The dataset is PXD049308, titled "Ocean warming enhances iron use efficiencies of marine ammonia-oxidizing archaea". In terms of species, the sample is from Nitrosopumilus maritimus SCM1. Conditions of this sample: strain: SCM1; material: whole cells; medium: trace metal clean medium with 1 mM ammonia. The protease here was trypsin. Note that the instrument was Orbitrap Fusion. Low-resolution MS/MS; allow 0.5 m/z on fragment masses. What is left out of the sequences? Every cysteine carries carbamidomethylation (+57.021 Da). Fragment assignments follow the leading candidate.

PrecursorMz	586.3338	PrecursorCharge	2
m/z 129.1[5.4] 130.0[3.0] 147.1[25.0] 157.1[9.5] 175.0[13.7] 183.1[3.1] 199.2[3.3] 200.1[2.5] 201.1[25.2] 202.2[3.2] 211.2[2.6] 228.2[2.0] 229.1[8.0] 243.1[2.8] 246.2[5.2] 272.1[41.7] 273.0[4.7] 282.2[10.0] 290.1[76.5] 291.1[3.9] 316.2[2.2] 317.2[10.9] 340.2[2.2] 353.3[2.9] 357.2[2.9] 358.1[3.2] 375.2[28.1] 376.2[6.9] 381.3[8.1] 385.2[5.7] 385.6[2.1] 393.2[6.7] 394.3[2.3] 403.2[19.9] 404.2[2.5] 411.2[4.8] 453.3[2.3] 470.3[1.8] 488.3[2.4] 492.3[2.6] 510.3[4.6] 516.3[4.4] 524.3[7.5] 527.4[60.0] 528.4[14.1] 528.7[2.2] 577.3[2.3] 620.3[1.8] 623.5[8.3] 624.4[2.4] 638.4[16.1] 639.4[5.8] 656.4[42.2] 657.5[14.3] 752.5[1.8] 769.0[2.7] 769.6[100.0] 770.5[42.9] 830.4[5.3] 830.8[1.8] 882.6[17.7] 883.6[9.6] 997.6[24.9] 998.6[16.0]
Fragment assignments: 129.1 (y(1)-H2O), 147.1 (y(1) or a(2)), 157.1 (b(2)-H2O), 175.0 (b(2)), 228.2 (y(2)-H2O), 229.1 (y(2)-NH3), 246.2 (y(2)), 272.1 (b(3)-H2O), 290.1 (b(3)), 317.2 (y(3)), 375.2 (a(4)), 385.2 (b(4)-H2O), 403.2 (b(4)), 404.2 (b(4) M+1), 488.3 (a(5)), 510.3 (y(5)-NH3), 516.3 (b(5)), 527.4 (y(5)), 528.4 (y(5) M+1), 577.3 (prec-H2O²⁺), 638.4 (y(6)-H2O), 656.4 (y(6)), 657.5 (y(6) M+1), 752.5 (y(7)-NH3), 769.6 (y(7)), 770.5 (y(7) M+1), 882.6 (y(8)), 883.6 (y(8) M+1), 997.6 (y(9)), 998.6 (y(9) M+1)
Possible sequences:
1. SSDIIEPLAVK	99%
Mods: none
Molecular formula: C52H90N12O18
Calculated mass: 1170.6496 Da
Precursor error: +2.9 ppm
Bond coverage: 7 of 10
From protein: Thermosome (Nmar_1792, A9A3Y8)
Neutral mass: 1170.653 Da
Stretches of unproven order: P7-L8, V10-K11